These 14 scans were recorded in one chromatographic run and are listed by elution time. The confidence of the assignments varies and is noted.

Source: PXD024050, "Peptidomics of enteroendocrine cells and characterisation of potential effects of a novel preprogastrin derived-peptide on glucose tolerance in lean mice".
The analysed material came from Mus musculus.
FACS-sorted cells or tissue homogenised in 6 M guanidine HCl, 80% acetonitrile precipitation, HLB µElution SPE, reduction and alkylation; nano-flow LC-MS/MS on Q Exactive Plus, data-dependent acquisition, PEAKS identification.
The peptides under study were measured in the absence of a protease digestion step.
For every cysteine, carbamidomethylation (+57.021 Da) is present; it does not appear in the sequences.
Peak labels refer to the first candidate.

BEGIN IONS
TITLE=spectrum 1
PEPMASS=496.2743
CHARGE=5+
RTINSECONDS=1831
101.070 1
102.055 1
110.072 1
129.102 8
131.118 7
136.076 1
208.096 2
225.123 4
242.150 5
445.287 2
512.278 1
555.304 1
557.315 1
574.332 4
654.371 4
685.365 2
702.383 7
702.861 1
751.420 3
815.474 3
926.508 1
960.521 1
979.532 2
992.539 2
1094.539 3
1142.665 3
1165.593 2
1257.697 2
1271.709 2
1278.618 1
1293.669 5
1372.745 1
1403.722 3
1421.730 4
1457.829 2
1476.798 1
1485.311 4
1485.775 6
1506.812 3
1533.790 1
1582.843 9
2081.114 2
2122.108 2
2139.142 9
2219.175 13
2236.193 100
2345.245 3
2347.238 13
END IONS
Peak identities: 445.29 is y4, 574.33 is y5, 702.38 is y6, 815.47 is y7, 1142.67 is y10, 1257.70 is y11, 1485.78 is y13, 1582.84 is y14, 2139.14 is y19, 2236.19 is y20, 242.15 is b2, 512.28 is b14^3, 685.37 is y6-17, 926.51 is y8-17, 2122.11 is y19-17, 2219.18 is y20-17, 2347.24 is y21-17, 225.12 is b2-17, 654.37 is internal PGSQRK, 101.07 is imm. Q, 102.06 is imm. E
Best candidate: LQPGSQRKPPMDAKQIQEARKA
Confidence: very strong
Bonds covered: 11 of 21
Observed mass: 2476.335 Da
Stretches of unproven order: L1-Q2, G4-K8, P10-M11, A13-K14, A19-A22

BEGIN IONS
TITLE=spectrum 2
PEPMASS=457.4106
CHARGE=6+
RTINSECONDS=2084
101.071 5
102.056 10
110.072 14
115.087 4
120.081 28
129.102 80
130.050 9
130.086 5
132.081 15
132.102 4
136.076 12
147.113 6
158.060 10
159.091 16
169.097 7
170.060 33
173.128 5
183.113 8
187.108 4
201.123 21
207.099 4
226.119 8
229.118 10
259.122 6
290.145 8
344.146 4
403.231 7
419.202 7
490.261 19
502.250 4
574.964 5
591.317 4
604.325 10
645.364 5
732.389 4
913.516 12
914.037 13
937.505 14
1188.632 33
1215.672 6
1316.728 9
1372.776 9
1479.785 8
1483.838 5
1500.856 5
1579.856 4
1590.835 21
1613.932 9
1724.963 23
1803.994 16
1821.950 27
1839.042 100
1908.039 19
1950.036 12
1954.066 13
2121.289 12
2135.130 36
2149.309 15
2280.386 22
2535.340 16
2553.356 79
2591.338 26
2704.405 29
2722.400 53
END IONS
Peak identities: 290.15 is y2, 403.23 is y3, 732.39 is y6, 1188.63 is y10, 1316.73 is y11, 1479.79 is y12, 574.96 is y14^3, 1821.95 is y15, 1950.04 is y16, 2553.36 is y21, 490.26 is b3, 2535.34 is y21-18, 419.20 is internal FRD, 101.07 is imm. Q, 102.06 is imm. E, 120.08 is imm. F, 136.08 is imm. Y, 159.09 is imm. W
Best candidate: WFRDGKKVDQYKGKRDLESLRD
Confidence: very strong
Bonds covered: 11 of 21
Observed mass: 2738.420 Da
Stretches of unproven order: F2-R3, D4-K6, D9-Q10, G13-D16, L17-S19, R21-D22

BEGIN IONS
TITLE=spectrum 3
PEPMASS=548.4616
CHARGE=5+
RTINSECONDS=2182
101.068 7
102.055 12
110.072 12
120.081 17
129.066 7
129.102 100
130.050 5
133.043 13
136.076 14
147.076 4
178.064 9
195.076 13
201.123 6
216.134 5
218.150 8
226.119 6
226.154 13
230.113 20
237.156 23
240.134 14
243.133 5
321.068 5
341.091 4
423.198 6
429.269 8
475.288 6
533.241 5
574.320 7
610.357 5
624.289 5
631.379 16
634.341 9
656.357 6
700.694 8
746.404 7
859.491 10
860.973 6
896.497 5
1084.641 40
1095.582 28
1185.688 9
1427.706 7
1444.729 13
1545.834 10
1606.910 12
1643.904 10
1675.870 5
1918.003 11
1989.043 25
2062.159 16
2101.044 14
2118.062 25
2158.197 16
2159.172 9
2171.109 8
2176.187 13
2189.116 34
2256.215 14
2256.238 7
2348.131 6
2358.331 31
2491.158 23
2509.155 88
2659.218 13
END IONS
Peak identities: 218.15 is y2, 475.29 is y4, 631.38 is y6, 746.40 is y7, 859.49 is y8, 1084.64 is y10, 1185.69 is y11, 1545.83 is y14, 1918.00 is y17, 1989.04 is y18, 2118.06 is y19, 2189.12 is y20, 2509.16 is y22, 230.11 is b2, 201.12 is y2-17, 2101.04 is y19-17, 2171.11 is y20-18, 2491.16 is y22-18, 610.36 is internal PKLDGV, 102.06 is imm. E, 133.04 is imm. C(cam)
Best candidate: TQCCAEADKESCLTPKLDGVKEKA
Confidence: very strong
Bonds covered: 13 of 23
Observed mass: 2737.272 Da
Stretches of unproven order: T1-Q2, D8-E10, S11-L13, P15-K16, G19-V20, K21-E22, K23-A24

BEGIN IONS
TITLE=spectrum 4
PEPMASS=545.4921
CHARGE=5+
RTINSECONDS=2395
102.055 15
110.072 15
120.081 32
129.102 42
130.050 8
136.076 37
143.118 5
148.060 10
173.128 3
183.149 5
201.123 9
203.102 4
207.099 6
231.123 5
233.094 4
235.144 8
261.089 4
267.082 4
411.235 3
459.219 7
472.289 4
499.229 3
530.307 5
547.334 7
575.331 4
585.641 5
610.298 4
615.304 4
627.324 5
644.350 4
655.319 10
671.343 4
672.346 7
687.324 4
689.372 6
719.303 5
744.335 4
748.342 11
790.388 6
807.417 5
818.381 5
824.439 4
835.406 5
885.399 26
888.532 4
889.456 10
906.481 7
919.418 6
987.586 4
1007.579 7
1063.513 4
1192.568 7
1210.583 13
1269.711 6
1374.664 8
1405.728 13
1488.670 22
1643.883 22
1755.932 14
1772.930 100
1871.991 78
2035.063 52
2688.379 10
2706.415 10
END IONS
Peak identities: 748.34 is y7, 885.40 is y8, 1643.88 is y14, 1772.93 is y15, 1871.99 is y16, 2035.06 is y17, 129.10 is b2^2, 575.33 is b5, 689.37 is b6, 411.24 is b4-17, 672.35 is b6-17, 835.41 is b7-17, 1063.51 is b9-17, 1210.58 is b10-17, 547.33 is a5, 102.06 is imm. E, 110.07 is imm. H, 120.08 is imm. F, 136.08 is imm. Y
Best candidate: KKGNFNYVEFTRILKHGAKDKDD
Confidence: strong
Bonds covered: 8 of 22
Observed mass: 2722.424 Da
Stretches of unproven order: G3-F5, F10-K15, G17-D23

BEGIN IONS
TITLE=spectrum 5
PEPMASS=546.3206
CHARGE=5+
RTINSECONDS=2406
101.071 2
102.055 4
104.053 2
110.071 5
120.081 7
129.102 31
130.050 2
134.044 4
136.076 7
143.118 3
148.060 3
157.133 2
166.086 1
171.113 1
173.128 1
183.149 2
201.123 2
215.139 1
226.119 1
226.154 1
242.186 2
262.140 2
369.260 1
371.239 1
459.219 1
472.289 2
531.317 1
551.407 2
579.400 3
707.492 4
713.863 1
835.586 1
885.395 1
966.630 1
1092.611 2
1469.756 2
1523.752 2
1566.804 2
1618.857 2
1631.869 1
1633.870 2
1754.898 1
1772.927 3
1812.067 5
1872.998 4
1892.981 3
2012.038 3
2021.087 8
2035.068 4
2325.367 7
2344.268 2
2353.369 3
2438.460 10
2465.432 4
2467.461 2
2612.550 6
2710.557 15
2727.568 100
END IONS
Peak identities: 134.04 is y1, 262.14 is y2, 531.32 is y5, 1633.87 is y14, 1892.98 is y16, 2021.09 is y17, 369.26 is b3, 579.40 is b5, 707.49 is b6, 835.59 is b7, 966.63 is b8, 1812.07 is b15, 2353.37 is b20, 2325.37 is a20, 2727.57 is p, 101.07 is imm. Q, 102.06 is imm. E, 104.05 is imm. M
Best candidate: IRVPLKKMKSIRETMKEQGVLKD
Confidence: strong
Bonds covered: 11 of 22
Observed mass: 2726.567 Da
Stretches of unproven order: I1-V3, P4-L5, S10-M15, K16-Q18, G19-V20

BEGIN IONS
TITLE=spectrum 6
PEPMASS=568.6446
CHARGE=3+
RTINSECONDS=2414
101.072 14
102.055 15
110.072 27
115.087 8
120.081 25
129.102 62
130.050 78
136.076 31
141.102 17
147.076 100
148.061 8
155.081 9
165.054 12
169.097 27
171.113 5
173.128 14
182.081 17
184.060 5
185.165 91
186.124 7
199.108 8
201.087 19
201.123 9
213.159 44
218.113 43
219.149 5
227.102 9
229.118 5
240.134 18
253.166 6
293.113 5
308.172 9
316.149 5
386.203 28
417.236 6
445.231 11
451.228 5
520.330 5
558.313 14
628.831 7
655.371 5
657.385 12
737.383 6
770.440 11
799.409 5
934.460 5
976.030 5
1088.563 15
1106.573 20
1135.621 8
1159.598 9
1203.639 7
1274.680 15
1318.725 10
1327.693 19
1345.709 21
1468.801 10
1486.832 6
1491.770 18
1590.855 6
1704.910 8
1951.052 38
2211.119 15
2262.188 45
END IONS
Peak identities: 147.08 is y1, 218.11 is y2, 386.20 is y4, 934.46 is y9, 1491.77 is y14, 213.16 is b2, 657.39 is b6, 1318.73 is b12, 130.05 is y1-17, 201.09 is y2-17, 737.38 is y14-18^2, 1468.80 is b14-18, 185.17 is a2, 141.10 is internal PA-28, 169.10 is internal PA, 171.11 is internal LG, 186.12 is internal GK, 199.11 is internal TP, 240.13 is internal PAA, 308.17 is internal LGH, 445.23 is internal LGHH, 101.07 is imm. Q, 110.07 is imm. H, 120.08 is imm. F
Best candidate: IVLGHHLGKDFTPAAQ
Confidence: very strong
Bonds covered: 6 of 15
Observed mass: 1702.912 Da
Stretches of unproven order: I1-V2, L3-H6, G8-T12, P13-A14

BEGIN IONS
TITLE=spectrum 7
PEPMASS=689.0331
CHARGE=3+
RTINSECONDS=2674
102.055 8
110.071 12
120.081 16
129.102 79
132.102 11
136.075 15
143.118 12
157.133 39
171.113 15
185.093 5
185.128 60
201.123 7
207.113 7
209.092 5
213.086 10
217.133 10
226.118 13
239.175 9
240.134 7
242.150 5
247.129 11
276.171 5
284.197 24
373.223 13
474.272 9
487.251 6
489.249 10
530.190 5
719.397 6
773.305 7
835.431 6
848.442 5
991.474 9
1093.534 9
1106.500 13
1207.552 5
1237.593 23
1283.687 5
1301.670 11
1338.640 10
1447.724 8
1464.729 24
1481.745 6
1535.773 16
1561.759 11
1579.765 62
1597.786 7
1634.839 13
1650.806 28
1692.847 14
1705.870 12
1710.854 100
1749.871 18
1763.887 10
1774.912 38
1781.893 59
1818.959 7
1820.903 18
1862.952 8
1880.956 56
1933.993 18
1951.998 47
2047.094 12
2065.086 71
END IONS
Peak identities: 132.10 is y1, 247.13 is y2, 1237.59 is y10, 1338.64 is y11, 1710.85 is y14, 1781.89 is y15, 1880.96 is y16, 1952.00 is y17, 185.13 is b2, 284.20 is b3, 1818.96 is b16, 1933.99 is b17, 1692.85 is y14-18, 1763.89 is y15-18, 1862.95 is y16-18, 157.13 is a2, 2065.09 is p, 143.12 is internal AV-28, 171.11 is internal AV, 242.15 is internal AVA, 276.17 is internal FK, 373.22 is internal PFK, 474.27 is internal PFKT, 102.06 is imm. E, 120.08 is imm. F, 136.08 is imm. Y
Best candidate: IAVAPFKTPKEKEESYDL
Confidence: strong
Bonds covered: 8 of 17
Observed mass: 2064.077 Da
Stretches of unproven order: P5-K7, P9-Y16

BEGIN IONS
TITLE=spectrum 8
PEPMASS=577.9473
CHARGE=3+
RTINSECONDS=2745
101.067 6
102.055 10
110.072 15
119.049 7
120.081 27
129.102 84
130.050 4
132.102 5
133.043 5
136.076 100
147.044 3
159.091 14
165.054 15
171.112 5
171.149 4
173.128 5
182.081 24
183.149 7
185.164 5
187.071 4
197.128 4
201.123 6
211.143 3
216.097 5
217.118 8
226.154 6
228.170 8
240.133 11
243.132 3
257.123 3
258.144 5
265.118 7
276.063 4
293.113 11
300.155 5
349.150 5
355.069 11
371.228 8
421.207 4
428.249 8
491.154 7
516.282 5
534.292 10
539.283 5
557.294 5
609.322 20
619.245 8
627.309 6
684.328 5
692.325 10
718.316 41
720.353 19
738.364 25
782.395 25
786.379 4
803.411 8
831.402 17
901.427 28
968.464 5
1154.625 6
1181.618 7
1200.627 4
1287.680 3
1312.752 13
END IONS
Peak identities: 182.08 is y1, 609.32 is y5, 738.36 is y6, 901.43 is y7, 228.17 is b2, 718.32 is b6, 831.40 is b7, 293.11 is y2-18, 720.35 is y6-18, 211.14 is b2-17, 300.16 is internal LGE, 371.23 is internal EKL, 421.21 is internal YEK, 428.25 is internal EKLG, 491.15 is internal TNCD, 534.29 is internal LYEK, 102.06 is imm. E, 133.04 is imm. C(cam), 136.08 is imm. Y
Best candidate: VKTNCDLYEKLGEY
Confidence: strong
Bonds covered: 6 of 13
Observed mass: 1730.820 Da
Stretches of unproven order: V1-K2, T3-D6, K10-E13

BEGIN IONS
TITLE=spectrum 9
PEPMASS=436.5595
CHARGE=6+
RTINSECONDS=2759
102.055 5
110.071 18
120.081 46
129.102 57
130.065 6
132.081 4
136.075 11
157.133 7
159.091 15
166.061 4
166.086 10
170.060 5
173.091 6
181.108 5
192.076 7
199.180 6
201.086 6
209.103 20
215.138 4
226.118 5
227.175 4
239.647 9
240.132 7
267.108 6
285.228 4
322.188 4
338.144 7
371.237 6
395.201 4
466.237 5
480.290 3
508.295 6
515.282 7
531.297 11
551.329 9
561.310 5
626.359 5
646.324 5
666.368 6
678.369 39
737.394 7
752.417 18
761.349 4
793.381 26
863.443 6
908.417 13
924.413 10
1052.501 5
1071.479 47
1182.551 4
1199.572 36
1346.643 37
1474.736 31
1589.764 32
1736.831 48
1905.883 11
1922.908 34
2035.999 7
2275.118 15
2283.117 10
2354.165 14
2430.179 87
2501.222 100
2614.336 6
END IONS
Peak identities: 166.09 is y1, 239.65 is y3^2, 678.37 is y5, 908.42 is y7, 1071.48 is y8, 1199.57 is y9, 1346.64 is y10, 1474.74 is y11, 1589.76 is y12, 1736.83 is y13, 1922.91 is y14, 2036.00 is y15, 2430.18 is y18, 2501.22 is y19, 322.19 is b3, 226.12 is b4^2, 515.28 is b12^3, 646.32 is b15^3, 1182.55 is y9-17, 1905.88 is y14-17, 561.31 is b5-18, 2275.12 is b18-18, 157.13 is a2, 173.09 is internal AE-28, 181.11 is internal AH-28, 201.09 is internal AE, 209.10 is internal AH, 267.11 is internal HE, 338.14 is internal AHE, 395.20 is internal HEK, 466.24 is internal AHEK, 102.06 is imm. E, 110.07 is imm. H, 120.08 is imm. F, 136.08 is imm. Y, 159.09 is imm. W
Best candidate: LAHEKIWFDKFKYDDAERRF
Confidence: very strong
Bonds covered: 16 of 19
Observed mass: 2613.313 Da
Stretches of unproven order: A16-E17

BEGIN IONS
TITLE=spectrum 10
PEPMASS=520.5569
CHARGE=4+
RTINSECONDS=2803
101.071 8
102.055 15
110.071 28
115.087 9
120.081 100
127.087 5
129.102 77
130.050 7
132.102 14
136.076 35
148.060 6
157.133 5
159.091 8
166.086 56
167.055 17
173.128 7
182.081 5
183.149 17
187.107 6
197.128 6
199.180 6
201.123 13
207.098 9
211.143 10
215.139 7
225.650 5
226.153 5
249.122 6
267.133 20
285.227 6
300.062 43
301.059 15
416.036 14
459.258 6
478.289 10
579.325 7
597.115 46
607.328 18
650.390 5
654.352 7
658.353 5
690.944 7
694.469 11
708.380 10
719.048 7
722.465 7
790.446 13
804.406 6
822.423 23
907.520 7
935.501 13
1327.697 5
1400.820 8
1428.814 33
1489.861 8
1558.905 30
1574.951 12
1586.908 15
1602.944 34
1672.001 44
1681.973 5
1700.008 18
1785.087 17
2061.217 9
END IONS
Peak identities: 166.09 is y1, 267.13 is y2, 478.29 is b4, 607.33 is b5, 708.38 is b6, 822.42 is b7, 935.50 is b8, 1489.86 is b13, 1602.94 is b14, 1700.01 is b15, 249.12 is y2-18, 459.26 is y4-18, 804.41 is b7-18, 1681.97 is b15-18, 1574.95 is a14, 1672.00 is a15, 101.07 is imm. Q, 102.06 is imm. E, 110.07 is imm. H, 120.08 is imm. F
Best candidate: ARIHETNLKKQGLLPLTF
Confidence: very strong
Bonds covered: 10 of 17
Observed mass: 2078.198 Da
Stretches of unproven order: A1-H4, K9-L13

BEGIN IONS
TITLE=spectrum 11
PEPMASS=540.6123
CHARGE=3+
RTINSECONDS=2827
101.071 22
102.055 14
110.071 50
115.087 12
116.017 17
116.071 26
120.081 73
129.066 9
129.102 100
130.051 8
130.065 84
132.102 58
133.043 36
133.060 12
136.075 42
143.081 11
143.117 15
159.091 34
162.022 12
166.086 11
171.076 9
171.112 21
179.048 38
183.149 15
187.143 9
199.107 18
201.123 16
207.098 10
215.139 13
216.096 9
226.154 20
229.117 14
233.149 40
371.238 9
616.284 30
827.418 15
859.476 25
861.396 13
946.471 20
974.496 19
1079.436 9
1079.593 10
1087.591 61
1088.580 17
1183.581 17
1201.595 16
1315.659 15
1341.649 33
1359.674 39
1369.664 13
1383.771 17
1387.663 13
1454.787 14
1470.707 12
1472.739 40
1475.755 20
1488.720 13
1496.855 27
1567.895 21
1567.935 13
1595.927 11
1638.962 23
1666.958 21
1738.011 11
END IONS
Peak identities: 132.10 is y1, 233.15 is y2, 616.28 is b5, 946.47 is b8, 1201.60 is b11, 1387.66 is b12, 1488.72 is b13, 215.14 is y2-18, 827.42 is b7-18, 1183.58 is b11-18, 1369.66 is b12-18, 1470.71 is b13-18, 1359.67 is a12, 133.04 is imm. C(cam), 159.09 is imm. W
Best candidate: ARLCDKTTPTGWTL
Confidence: strong
Bonds covered: 5 of 13
Observed mass: 1618.815 Da
Stretches of unproven order: A1-D5, K6-T8, P9-G11

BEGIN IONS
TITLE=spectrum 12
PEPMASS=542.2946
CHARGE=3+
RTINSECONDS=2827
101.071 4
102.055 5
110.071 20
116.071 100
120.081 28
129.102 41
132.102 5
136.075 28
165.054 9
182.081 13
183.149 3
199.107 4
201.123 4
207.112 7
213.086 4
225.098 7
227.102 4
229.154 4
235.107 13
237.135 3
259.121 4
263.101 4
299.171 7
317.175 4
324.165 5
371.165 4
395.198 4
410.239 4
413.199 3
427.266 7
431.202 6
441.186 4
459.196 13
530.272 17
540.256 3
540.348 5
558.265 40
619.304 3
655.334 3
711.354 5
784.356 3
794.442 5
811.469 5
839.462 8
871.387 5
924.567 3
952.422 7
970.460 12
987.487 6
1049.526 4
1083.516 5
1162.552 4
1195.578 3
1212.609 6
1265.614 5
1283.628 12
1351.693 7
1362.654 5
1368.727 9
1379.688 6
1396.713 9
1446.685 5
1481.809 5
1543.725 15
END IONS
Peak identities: 116.07 is y1, 229.15 is y2, 235.11 is b2, 459.20 is b4, 558.27 is b5, 784.36 is b7, 871.39 is b8, 970.46 is b9, 1212.61 is b11, 1283.63 is b12, 1396.71 is b13, 441.19 is b4-18, 540.26 is b5-18, 1195.58 is b11-17, 1265.61 is b12-18, 1379.69 is b13-17, 207.11 is a2, 431.20 is a4, 530.27 is a5, 1368.73 is a13, 199.11 is internal PE-28, 225.10 is internal SH, 227.10 is internal PE, 237.14 is internal HV, 299.17 is internal NAL, 324.17 is internal SHV, 413.20 is internal VPES, 427.27 is internal KNAL, 655.33 is internal PESVKN, 102.06 is imm. E, 110.07 is imm. H, 136.08 is imm. Y
Best candidate: YASHVPESVKNALIP
Confidence: very strong
Bonds covered: 10 of 14
Observed mass: 1623.862 Da
Stretches of unproven order: Y1-A2, S3-H4, P6-E7, K10-N11

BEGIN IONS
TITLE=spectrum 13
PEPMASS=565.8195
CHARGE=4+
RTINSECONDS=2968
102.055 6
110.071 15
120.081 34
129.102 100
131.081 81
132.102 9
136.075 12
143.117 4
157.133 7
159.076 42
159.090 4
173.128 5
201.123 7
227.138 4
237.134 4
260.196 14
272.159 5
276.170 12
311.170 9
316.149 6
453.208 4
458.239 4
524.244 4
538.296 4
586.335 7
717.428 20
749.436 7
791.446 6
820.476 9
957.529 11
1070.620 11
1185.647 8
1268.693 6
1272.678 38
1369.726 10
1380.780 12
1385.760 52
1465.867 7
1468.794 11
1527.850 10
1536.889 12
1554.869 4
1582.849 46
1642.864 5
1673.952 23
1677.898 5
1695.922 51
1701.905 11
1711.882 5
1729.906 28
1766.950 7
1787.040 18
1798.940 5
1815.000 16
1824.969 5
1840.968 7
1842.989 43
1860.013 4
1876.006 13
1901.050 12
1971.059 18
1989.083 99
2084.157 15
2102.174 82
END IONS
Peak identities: 132.10 is y1, 260.20 is y2, 717.43 is y6, 1465.87 is y12, 1536.89 is y13, 1673.95 is y14, 1787.04 is y15, 1989.08 is y17, 2102.17 is y18, 159.08 is b2, 272.16 is b3, 1971.06 is y17-18, 2084.16 is y18-18, 131.08 is a2, 173.13 is internal LS-28, 201.12 is internal LS, 276.17 is internal FK, 311.17 is internal PVN, 316.15 is internal LSD, 453.21 is internal SDLH, 458.24 is internal PVNF, 586.34 is internal PVNFK, 110.07 is imm. H, 120.08 is imm. F
Best candidate: SALSDLHAHKLRVDPVNFKL
Confidence: strong
Bonds covered: 9 of 19
Observed mass: 2259.249 Da
Stretches of unproven order: S1-A2, S4-D5, H9-D14, P15-F18

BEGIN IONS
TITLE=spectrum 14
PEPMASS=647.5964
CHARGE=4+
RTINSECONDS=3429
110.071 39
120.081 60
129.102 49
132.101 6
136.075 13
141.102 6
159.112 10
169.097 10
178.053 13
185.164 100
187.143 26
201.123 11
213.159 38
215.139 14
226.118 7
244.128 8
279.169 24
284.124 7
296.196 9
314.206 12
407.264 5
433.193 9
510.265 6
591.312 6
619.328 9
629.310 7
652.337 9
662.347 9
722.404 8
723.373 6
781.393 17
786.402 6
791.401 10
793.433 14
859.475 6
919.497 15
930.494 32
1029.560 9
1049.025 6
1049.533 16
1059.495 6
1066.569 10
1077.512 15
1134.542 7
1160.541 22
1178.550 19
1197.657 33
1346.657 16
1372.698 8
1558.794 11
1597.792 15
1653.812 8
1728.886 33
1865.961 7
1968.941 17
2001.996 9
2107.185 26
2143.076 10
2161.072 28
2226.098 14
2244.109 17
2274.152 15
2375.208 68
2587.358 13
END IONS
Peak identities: 132.10 is y1, 279.17 is y2, 407.26 is y3, 722.40 is y6, 930.49 is y8, 1029.56 is y9, 1197.66 is y11, 1728.89 is y16, 2161.07 is y20, 2274.15 is y21, 2375.21 is y22, 619.33 is y23^4, 213.16 is b2, 314.21 is b3, 859.48 is b8, 1558.79 is b15, 1865.96 is b18, 2143.08 is y20-18, 296.20 is b3-18, 1372.70 is b13-18, 185.16 is a2, 2587.36 is p, 141.10 is internal PA-28, 169.10 is internal PA, 187.14 is internal TL-28, 201.12 is internal VT, 215.14 is internal TL, 244.13 is internal DK, 284.12 is internal PAD, 433.19 is internal ASHH, 110.07 is imm. H, 120.08 is imm. F
Best candidate: LVTLASHHPADFTPAVHASLDKFL
Confidence: weak
Lower-ranked matches: LVTLASHHPADFTPAVHASLDKFI, weak
These differ only by I and L, which have the same mass.
Observed mass: 2586.356 Da